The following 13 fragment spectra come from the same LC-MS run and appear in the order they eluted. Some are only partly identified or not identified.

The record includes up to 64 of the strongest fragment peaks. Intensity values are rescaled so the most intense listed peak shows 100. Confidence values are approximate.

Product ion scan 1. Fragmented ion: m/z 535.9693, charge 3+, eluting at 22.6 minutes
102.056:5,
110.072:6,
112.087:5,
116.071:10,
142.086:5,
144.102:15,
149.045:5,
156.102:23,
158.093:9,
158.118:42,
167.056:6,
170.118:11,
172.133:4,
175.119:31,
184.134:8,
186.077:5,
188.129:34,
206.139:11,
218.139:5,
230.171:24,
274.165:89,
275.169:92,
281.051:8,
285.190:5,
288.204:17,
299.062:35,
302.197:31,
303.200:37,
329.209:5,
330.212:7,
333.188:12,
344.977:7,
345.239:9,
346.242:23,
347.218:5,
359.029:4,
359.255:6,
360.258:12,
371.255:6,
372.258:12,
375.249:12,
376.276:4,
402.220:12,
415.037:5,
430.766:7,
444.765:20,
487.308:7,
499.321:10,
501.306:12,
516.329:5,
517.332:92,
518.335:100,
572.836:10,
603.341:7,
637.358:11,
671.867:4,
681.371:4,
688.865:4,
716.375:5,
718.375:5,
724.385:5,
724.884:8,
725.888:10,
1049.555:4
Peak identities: 175.119 y1; 333.188 y3; 718.375 y6; 402.220 b2; 444.765 b4++; 501.306 b5++; 572.836 b6++; 637.358 b7++; 158.093 y1-NH3; 671.867 b8-H2O++; 102.056 imm(E); 112.087 imm(R-NH3); 230.171 intact tag
Candidate: (tmt)-GDK(tmt)EIE(me)ESAR [0.35]

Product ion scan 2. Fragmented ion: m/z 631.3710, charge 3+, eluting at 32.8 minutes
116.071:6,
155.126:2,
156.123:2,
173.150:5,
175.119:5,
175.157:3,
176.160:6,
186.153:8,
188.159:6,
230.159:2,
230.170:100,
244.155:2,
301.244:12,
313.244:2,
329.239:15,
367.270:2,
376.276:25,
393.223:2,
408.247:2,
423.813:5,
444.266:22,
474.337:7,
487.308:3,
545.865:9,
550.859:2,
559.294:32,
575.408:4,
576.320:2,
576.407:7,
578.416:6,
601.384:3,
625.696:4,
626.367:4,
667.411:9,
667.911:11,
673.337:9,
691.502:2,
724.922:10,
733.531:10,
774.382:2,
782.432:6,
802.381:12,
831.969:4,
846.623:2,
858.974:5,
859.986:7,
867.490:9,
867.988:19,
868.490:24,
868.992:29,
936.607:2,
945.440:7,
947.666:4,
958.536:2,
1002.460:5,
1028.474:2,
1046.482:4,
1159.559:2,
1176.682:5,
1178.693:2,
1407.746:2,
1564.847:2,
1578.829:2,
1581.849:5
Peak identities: 376.276 y1; 733.531 y2; 367.270 y2++; 846.623 y3; 423.813 y3++; 947.666 y4; 474.337 y4++; 545.865 y5++; 667.411 y7++; 724.922 y8++; 782.432 y9++; 329.239 b1; 444.266 b2; 559.294 b3; 673.337 b4; 802.381 b5; 945.440 b6; 1046.482 b7; 1159.559 b8; 601.384 y6-H2O++; 1028.474 b7-H2O; 301.244 a1; 774.382 a5; 625.696 prec-NH3+++; 230.170 intact tag; 667.911 y7++ iso1
Candidate: (tmt)-VDDNEE(me)TIK(tmt)K(tmt) [0.90]
Modifications: a TMT 6/10/11-plex tag on the N-terminus, methylation on E6, a TMT 6/10/11-plex tag on K9 and a TMT 6/10/11-plex tag on K10; Matched intensity: 62%

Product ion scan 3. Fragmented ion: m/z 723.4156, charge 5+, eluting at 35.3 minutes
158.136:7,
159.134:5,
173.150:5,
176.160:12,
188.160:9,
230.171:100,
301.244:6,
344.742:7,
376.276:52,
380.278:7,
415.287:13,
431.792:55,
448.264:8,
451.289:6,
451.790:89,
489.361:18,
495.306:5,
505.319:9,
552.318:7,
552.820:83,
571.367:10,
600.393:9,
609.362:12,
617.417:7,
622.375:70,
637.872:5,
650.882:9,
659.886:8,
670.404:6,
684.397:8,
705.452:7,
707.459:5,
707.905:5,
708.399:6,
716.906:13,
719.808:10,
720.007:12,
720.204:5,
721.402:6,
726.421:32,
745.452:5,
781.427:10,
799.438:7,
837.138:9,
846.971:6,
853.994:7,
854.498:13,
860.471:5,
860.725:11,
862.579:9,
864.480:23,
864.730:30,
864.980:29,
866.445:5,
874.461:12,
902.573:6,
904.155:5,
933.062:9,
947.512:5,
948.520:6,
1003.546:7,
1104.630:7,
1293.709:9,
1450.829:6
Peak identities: 376.276 y1; 505.319 y2; 862.579 y3; 431.792 y3++; 1450.829 y8; 933.062 y10++; 622.375 y10+++; 684.397 y12+++; 904.155 y18+++; 344.742 b2++; 902.573 b4; 451.790 b4++; 495.306 b5++; 1104.630 b6; 552.820 b6++; 609.362 b7++; 659.886 b8++; 716.906 b9++; 781.427 b10++; 874.461 b12++; 721.402 b14+++; 650.882 b8-H2O++; 707.905 b9-H2O++; 708.399 b9-NH3++; 719.808 prec-NH3^5; 415.287 int(GK(tmt)); 230.171 intact tag; 720.007 prec-NH3^5 iso1; 720.204 prec-NH3^5 iso2
Candidate: (tmt)-TK(tmt)VDSDITNEADGK(tmt)PQTFDK(tmt)EK(tmt) at M+1 [0.90]
Modifications: a TMT 6/10/11-plex tag on the N-terminus, a TMT 6/10/11-plex tag on K2, a TMT 6/10/11-plex tag on K14, a TMT 6/10/11-plex tag on K20 and a TMT 6/10/11-plex tag on K22; Matched intensity: 65%

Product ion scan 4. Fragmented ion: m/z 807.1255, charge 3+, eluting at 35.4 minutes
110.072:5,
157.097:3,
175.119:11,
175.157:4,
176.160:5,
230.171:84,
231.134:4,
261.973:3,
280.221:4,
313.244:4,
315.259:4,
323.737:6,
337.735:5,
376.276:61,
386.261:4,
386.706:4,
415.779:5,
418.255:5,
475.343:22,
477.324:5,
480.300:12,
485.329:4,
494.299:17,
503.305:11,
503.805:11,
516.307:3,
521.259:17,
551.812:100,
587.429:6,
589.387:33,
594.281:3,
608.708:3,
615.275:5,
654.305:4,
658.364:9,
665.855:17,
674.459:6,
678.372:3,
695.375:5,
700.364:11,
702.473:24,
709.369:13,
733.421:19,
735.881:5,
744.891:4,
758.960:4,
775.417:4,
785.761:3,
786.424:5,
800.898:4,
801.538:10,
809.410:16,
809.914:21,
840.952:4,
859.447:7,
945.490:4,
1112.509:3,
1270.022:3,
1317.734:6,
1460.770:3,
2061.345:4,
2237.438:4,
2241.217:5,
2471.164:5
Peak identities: 376.276 y1; 475.343 y2; 589.387 y3; 702.473 y4; 801.538 y5; 587.429 b1; 674.459 b2; 337.735 b2++; 386.261 b3++; 494.299 b5++; 551.812 b6++; 665.855 b9++; 709.369 b10++; 744.891 b11++; 809.410 b12++; 700.364 b10-H2O++; 735.881 b11-H2O++; 800.898 b12-NH3++; 230.171 intact tag; 809.914 b12++ iso1
Candidate: (tmt)-K(tmt)SPSEN(deam)GGNSAEVLNVK(tmt) at M+1 [0.90]
Modifications: a TMT 6/10/11-plex tag on the N-terminus, a TMT 6/10/11-plex tag on K1, deamidation on N6 and a TMT 6/10/11-plex tag on K17; Matched intensity: 65%

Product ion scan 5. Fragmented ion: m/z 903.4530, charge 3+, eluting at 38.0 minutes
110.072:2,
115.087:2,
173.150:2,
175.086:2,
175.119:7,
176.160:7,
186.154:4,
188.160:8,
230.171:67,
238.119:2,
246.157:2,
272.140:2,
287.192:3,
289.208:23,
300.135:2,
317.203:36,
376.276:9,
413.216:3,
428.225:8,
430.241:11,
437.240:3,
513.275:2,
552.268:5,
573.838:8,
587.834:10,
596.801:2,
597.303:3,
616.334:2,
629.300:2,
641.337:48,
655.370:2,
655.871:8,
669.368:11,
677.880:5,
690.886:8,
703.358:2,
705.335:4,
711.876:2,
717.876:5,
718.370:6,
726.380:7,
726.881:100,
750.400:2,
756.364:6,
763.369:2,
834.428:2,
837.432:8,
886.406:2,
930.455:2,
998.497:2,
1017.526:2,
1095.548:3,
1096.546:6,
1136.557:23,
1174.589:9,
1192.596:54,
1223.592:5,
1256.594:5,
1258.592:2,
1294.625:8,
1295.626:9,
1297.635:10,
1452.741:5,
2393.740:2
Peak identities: 175.119 y1; 246.157 y2; 430.241 y4; 705.335 y7; 1256.594 y12; 317.203 b1; 616.334 b3; 703.358 b4; 587.834 b6++; 669.368 b7++; 1452.741 b8; 726.881 b8++; 413.216 y4-NH3; 513.275 y5-CH4SO; 641.337 y7-CH4SO; 756.364 y8-CH4SO; 998.497 y10-CH4SO; 1095.548 y11-CH4SO; 1192.596 y12-CH4SO; 717.876 b8-H2O++; 718.370 b8-NH3++; 1223.592 b18-NH3++; 289.208 a1; 437.240 int(PPLE); 552.268 int(PPLED); 750.400 int(NK(tmt)YD); 230.171 intact tag
Candidate: (tmt)-SPW(ox)SNK(tmt)YDPPLEDGAM(ox)PSAR [0.55] or (tmt)-SP(ox)WSNK(tmt)YDPPLEDGAM(ox)PSAR [0.20]

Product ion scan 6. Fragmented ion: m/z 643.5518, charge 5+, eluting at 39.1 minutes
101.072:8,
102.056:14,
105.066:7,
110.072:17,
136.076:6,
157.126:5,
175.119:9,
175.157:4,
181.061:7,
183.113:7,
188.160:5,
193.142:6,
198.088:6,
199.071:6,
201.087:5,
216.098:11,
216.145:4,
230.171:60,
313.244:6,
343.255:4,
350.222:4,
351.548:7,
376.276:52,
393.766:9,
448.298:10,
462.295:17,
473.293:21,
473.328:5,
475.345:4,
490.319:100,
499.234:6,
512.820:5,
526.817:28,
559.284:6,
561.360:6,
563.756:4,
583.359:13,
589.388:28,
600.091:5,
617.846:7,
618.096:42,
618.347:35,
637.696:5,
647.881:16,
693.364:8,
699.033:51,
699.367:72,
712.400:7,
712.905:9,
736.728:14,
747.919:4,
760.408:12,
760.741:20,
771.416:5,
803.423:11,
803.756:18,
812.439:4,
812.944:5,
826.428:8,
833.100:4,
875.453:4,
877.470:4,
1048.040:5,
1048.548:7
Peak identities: 376.276 y1; 490.319 y2; 589.388 y3; 393.766 b3++; 462.295 b4++; 526.817 b5++; 351.548 b5+++; 583.359 b6++; 647.881 b7++; 712.400 b8++; 747.919 b9++; 812.439 b10++; 1048.040 b14++; 699.033 b14+++; 736.728 b15+++; 760.408 b16+++; 803.423 b17+++; 473.293 y2-NH3; 198.088 int(SQ-H2O); 201.087 int(EA); 216.098 int(SQ); 101.072 imm(Q); 102.056 imm(E); 110.072 imm(H); 230.171 intact tag; 699.367 b14+++ iso1; 712.905 b8++ iso1; 760.741 b16+++ iso1; 803.756 b17+++ iso1; 812.944 b10++ iso1; 1048.548 b14++ iso1
Candidate: (tmt)-K(tmt)AQHELEEAEERADIAESQVNK(tmt) at M+2 [0.99]
Modifications: a TMT 6/10/11-plex tag on the N-terminus, a TMT 6/10/11-plex tag on K1 and a TMT 6/10/11-plex tag on K22; Matched intensity: 72%

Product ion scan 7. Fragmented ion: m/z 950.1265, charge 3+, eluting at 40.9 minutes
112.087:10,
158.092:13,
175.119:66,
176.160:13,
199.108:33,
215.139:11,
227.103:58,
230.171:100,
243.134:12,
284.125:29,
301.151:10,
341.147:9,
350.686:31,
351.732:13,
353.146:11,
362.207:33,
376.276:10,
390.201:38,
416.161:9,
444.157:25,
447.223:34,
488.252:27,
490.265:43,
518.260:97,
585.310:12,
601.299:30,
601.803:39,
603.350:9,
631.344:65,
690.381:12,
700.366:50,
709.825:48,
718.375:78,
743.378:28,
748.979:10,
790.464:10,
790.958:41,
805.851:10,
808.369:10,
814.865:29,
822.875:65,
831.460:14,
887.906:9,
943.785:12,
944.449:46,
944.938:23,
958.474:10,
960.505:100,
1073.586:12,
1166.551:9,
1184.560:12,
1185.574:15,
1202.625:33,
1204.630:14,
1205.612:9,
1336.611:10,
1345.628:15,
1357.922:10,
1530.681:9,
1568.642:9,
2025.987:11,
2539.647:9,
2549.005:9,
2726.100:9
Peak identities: 175.119 y1; 488.252 y9++; 601.299 y11++; 709.825 y13++; 822.875 y15++; 390.201 b1; 447.223 b2; 518.260 b3; 631.344 b4; 718.375 b5; 831.460 b6; 960.505 b7; 1073.586 b8; 1202.625 b9; 158.092 y1-NH3; 585.310 y5-NH3; 743.378 y7-NH3; 958.474 y9-NH3; 1184.560 y11-NH3; 700.366 b5-H2O; 362.207 a1; 490.265 a3; 603.350 a4; 690.381 a5; 943.785 prec-NH3+++; 199.108 int(EP-CO); 215.139 int(LE-CO); 227.103 int(EP); 243.134 int(LE); 284.125 int(PEG); 341.147 int(PEN); 444.157 int(PEGC(cam)); 112.087 imm(R-NH3); 230.171 intact tag; 601.803 y11++ iso1; 1185.574 y11-NH3 iso1
Candidate: (tmt)-C(cam)GALSLELEPEGC(cam)PENTGTSPSRR at M+2 [0.99]
Modifications: a TMT 6/10/11-plex tag on the N-terminus, carbamidomethylation on C1 and carbamidomethylation on C13; Matched intensity: 76%

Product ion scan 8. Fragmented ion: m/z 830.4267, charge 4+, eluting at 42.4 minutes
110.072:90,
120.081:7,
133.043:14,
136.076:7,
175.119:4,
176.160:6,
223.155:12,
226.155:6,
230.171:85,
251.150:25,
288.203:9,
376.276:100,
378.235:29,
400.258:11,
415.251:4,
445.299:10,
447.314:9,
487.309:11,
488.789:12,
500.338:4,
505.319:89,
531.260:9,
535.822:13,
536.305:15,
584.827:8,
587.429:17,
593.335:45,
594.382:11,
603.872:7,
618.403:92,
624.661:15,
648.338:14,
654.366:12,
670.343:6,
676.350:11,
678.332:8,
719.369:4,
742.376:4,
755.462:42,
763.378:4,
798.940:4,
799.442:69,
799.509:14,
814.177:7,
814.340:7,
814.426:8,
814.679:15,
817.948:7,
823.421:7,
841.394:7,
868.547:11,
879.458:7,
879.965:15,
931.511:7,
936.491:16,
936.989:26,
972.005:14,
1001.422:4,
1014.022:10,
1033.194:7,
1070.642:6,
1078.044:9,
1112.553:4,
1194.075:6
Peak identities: 376.276 y1; 505.319 y2; 618.403 y3; 755.462 y4; 378.235 y4++; 868.547 y5; 587.429 b1; 799.509 b3; 400.258 b3++; 1070.642 b5; 535.822 b5++; 593.335 b6++; 879.458 b11++; 936.491 b12++; 624.661 b12+++; 972.005 b13++; 648.338 b13+++; 487.309 y2-H2O; 584.827 b6-NH3++; 814.177 prec-CH4SO++++; 223.155 int(LH-CO); 251.150 int(LH); 110.072 imm(H); 133.043 imm(C(cam)); 230.171 intact tag; 814.426 prec-CH4SO++++ iso1; 814.679 prec-CH4SO++++ iso2; 879.965 b11++ iso1; 936.989 b12++ iso1
Candidate: (tmt)-K(tmt)PDRDDWESGLNAM(ox)EC(cam)ALHLEK(tmt) at M+1 [0.95]
Modifications: a TMT 6/10/11-plex tag on the N-terminus, a TMT 6/10/11-plex tag on K1, oxidation on M14, carbamidomethylation on C16 and a TMT 6/10/11-plex tag on K22; Matched intensity: 73%

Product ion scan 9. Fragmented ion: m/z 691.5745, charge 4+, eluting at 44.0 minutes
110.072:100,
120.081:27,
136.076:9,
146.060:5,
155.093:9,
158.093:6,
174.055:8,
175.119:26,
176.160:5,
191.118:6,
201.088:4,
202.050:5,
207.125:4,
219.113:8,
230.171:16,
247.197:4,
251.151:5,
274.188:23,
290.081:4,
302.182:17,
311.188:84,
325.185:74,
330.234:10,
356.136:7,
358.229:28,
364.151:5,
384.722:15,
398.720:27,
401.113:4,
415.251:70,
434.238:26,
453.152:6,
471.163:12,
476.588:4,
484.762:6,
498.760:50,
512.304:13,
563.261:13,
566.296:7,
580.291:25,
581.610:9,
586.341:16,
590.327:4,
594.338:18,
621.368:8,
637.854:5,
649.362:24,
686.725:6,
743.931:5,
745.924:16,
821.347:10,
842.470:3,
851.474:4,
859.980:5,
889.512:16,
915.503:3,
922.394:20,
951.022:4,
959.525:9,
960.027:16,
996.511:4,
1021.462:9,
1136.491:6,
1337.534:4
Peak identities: 175.119 y1; 274.188 y2; 563.261 y4; 821.347 y6; 922.394 y7; 1021.462 y8; 1136.491 y9; 358.229 b1; 415.251 b2; 512.304 b3; 649.362 b4; 325.185 b4++; 398.720 b5++; 434.238 b6++; 996.511 b7; 498.760 b7++; 580.291 b8++; 581.610 b12+++; 158.093 y1-NH3; 1337.534 y10-NH3; 330.234 a1; 621.368 a4; 191.118 int(FA-CO); 201.088 int(AE); 219.113 int(FA); 251.151 int(LH); 290.081 int(EC(cam)); 356.136 int(HW(diox)); 364.151 int(AEY); 471.163 int(HW(diox)D); 110.072 imm(H); 120.081 imm(F); 136.076 imm(Y); 230.171 intact tag
Candidate: (tmt)-QGPHFAEYLHW(diox)DVTEEC(cam)EVR [0.90]
Modifications: a TMT 6/10/11-plex tag on the N-terminus, dioxidation on W11 and carbamidomethylation on C17; Matched intensity: 69%

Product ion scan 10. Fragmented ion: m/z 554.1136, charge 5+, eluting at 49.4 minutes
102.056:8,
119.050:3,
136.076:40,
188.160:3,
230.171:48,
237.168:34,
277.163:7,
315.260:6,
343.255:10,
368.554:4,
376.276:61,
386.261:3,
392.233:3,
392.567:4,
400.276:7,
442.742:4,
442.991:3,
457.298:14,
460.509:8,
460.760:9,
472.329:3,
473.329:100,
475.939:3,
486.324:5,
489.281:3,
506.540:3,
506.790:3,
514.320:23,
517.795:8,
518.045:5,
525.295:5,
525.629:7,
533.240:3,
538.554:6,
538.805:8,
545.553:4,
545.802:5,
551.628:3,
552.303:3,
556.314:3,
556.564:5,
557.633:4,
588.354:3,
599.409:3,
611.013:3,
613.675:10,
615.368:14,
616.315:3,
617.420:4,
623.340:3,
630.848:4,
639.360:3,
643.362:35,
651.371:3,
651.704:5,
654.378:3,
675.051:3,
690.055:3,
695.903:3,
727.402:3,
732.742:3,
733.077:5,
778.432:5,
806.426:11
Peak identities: 376.276 y1; 473.329 y2; 237.168 y2++; 588.354 y3; 654.378 y13+++; 343.255 b1; 400.276 b2; 457.298 b3; 514.320 b4; 643.362 b5; 806.426 b6; 315.260 a1; 486.324 a4; 615.368 a5; 778.432 a6; 102.056 imm(E); 136.076 imm(Y); 230.171 intact tag
Candidate: (tmt)-IGGGEYIELK(tmt)NPVIAQDPK(tmt) and a calcium ion in place of two protons (+37.947 Da), position not fixed by the fragments [0.90]

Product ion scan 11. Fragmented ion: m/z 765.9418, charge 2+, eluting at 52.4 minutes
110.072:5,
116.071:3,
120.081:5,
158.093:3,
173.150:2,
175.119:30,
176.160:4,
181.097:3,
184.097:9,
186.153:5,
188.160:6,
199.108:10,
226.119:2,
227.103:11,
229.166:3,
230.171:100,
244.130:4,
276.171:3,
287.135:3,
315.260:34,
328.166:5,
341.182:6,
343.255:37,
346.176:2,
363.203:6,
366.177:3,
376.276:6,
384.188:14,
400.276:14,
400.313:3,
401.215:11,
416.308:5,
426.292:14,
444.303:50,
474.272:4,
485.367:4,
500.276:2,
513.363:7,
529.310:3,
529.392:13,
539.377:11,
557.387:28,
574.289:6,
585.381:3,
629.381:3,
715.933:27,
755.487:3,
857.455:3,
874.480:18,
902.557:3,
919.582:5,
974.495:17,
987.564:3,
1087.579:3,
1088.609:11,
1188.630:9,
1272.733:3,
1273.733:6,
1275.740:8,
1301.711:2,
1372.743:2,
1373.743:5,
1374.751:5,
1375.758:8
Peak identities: 175.119 y1; 401.215 y3; 974.495 y7; 1087.579 y8; 1188.630 y9; 343.255 b1; 444.303 b2; 557.387 b3; 755.487 b5; 902.557 b6; 158.093 y1-NH3; 287.135 y2-NH3; 384.188 y3-NH3; 426.292 b2-H2O; 539.377 b3-H2O; 315.260 a1; 416.308 a2; 529.392 a3; 181.097 int(PT-H2O); 199.108 int(PT); 227.103 int(PE); 328.166 int(PTF-H2O); 346.176 int(PTF); 574.289 int(PTFK(succ)); 120.081 imm(F); 230.171 intact tag
Candidate: (tmt)-ITIPTFK(succ)PER [0.90]
Modifications: a TMT 6/10/11-plex tag on the N-terminus and succinylation on K7; Matched intensity: 67%

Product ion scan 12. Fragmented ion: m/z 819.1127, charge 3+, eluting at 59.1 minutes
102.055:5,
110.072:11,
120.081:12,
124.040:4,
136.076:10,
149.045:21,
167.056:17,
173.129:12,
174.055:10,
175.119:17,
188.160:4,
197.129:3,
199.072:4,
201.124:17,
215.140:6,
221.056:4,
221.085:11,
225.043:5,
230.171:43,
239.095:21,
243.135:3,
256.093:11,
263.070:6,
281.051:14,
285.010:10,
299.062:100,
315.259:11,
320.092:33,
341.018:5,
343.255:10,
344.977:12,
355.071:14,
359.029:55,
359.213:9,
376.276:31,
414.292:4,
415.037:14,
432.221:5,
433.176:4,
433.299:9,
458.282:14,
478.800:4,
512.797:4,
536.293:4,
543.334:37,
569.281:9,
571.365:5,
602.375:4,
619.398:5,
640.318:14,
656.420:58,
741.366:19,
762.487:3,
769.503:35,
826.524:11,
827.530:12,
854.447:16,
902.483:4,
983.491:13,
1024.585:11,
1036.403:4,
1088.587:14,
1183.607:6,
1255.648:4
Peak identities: 175.119 y1; 432.221 y3; 569.281 y4; 640.318 y5; 741.366 y6; 854.447 y7; 983.491 y8; 1183.607 y10; 343.255 b1; 414.292 b2; 543.334 b3; 656.420 b4; 769.503 b5; 826.524 b6; 1088.587 b8; 1024.585 b8-CH4SO; 315.259 a1; 320.092 int(GM(ox)D); 433.176 int(LGM(ox)D); 102.055 imm(E); 110.072 imm(H); 230.171 intact tag; 827.530 b6 iso1
Candidate: (tmt)-IAELLGM(ox)DLASLEITAHNE(me)R [0.90]
Modifications: a TMT 6/10/11-plex tag on the N-terminus, oxidation on M7 and methylation on E19; Matched intensity: 44%

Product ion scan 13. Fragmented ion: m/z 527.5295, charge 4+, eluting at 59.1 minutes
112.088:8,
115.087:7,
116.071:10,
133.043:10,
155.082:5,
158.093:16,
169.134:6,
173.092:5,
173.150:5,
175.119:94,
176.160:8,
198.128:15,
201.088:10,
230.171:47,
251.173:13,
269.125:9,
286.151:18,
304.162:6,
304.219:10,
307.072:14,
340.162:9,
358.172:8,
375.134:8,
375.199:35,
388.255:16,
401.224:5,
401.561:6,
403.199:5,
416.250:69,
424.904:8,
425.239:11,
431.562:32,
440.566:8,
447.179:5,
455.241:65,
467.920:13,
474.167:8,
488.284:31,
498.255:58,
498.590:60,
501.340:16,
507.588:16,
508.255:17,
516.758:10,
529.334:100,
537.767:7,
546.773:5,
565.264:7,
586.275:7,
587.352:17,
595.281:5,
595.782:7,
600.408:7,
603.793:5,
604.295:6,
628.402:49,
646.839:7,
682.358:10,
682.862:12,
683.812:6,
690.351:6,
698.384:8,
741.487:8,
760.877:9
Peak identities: 175.119 y1; 304.162 y2; 375.199 y3; 488.284 y4; 587.352 y5; 546.773 y10++; 603.793 y11++; 683.812 y12++; 416.250 b1; 529.334 b2; 628.402 b3; 741.487 b4; 158.093 y1-NH3; 286.151 y2-H2O; 358.172 y3-NH3; 537.767 y10-H2O++; 595.281 y11-NH3++; 388.255 a1; 501.340 a2; 600.408 a3; 155.082 int(PG); 173.092 int(AE-CO); 201.088 int(AE); 269.125 int(NPG); 112.088 imm(R-NH3); 133.043 imm(C(cam)); 230.171 intact tag; 595.782 y11-NH3++ iso1; 604.295 y11++ iso1
Candidate: (tmt)-WLVLC(cam)NPGLAEVIAER and a calcium ion in place of two protons (+37.947 Da), position not fixed by the fragments [0.90]

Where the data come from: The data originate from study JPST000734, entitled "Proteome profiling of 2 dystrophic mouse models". Source organism: Mus musculus. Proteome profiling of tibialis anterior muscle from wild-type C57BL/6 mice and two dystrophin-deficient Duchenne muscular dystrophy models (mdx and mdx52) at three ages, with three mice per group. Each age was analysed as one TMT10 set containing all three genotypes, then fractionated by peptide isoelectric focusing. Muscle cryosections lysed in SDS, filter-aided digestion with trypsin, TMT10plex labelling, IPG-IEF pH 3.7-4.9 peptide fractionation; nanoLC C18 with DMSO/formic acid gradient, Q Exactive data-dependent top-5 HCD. Experimental condition: strain: C57BL/6 background; material: tibialis anterior muscle; health: mixed: healthy and Duchenne muscular dystrophy models; time: 80 weeks of age; multiplexed genotypes: wild type, mdx, mdx52 (3 mice each); fraction: IEF fraction 57. Enzyme used for proteolysis: trypsin. Spectra were acquired by HCD fragmentation; the instrument was Q Exactive.